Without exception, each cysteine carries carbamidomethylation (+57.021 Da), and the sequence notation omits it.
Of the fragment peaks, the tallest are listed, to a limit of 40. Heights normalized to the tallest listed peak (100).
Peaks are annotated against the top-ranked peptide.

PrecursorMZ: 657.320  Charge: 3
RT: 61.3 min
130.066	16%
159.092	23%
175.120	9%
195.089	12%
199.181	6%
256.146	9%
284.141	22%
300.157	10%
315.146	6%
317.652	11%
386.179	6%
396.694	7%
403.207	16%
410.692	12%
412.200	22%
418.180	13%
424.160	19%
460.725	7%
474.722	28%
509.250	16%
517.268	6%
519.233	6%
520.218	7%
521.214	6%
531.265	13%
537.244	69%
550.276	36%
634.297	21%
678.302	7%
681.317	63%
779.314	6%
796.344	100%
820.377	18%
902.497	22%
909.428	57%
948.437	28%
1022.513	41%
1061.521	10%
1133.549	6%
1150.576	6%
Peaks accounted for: 175.12 = y1, 403.21 = y3, 550.28 = y4, 681.32 = y5, 796.34 = y6, 909.43 = y7, 1022.51 = y8, 1150.58 = y9, 195.09 = b2, 424.16 = b4, 537.24 = b5, 634.30 = b6, 317.65 = b6++, 820.38 = b7, 410.69 = b7++, 948.44 = b8, 474.72 = b8++, 1061.52 = b9, 531.27 = b9++, 386.18 = y3-NH3, 779.31 = y6-NH3, 1133.55 = y9-NH3, 519.23 = b5-H2O, 520.22 = b5-NH3, 509.25 = a5, 256.15 = internal-PW-CO, 284.14 = internal-PW, 315.15 = internal-WQ, 412.20 = internal-PWQ, 159.09 = W immonium
Candidates:
  GHNDLPWQLLDMFNNR: 0.99
Modified residues: none; Molecular formula: C87H128N26O25S; Theoretical neutral mass: 1968.9265 Da; Explained intensity: 88%; Bond coverage: 12 of 15; Protein match: Dipeptidase 1 (DPEP1, P16444); Protein's organism: Homo sapiens; Measured neutral mass: 1968.938 Da; Residues whose order the peaks leave open: G1-H2, N3-D4

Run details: Material from Homo sapiens was analysed. Fragmentation type: HCD.